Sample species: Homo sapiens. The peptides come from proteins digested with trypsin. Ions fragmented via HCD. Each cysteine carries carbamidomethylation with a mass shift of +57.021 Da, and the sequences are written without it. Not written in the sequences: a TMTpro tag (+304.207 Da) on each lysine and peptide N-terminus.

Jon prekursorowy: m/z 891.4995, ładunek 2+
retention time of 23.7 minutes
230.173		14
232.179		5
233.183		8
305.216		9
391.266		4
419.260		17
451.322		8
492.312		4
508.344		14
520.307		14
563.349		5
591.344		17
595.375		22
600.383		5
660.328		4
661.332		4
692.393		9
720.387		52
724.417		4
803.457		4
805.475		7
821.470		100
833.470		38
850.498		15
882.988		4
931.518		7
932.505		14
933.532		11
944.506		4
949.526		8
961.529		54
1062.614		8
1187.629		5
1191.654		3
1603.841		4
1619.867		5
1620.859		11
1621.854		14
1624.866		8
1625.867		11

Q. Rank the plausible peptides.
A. {"NTAELQPESGK": "99%"}

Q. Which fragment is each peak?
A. 305.216 = cleaved tag, 391.266 = a(1), 419.260 = b(1), 451.322 = y(1), 492.312 = a(2), 508.344 = y(2), 520.307 = b(2), 563.349 = a(3), 591.344 = b(3), 595.375 = y(3), 692.393 = a(4), 720.387 = b(4), 724.417 = y(4), 803.457 = y(5)-H2O, 805.475 = a(5), 821.470 = y(5), 833.470 = b(5), 882.988 = prec-NH3 2+, 931.518 = y(6)-H2O, 932.505 = y(6)-NH3, 933.532 = a(6), 944.506 = b(6)-NH3, 949.526 = y(6), 961.529 = b(6), 1062.614 = y(7), 1187.629 = b(8), 1191.654 = y(8)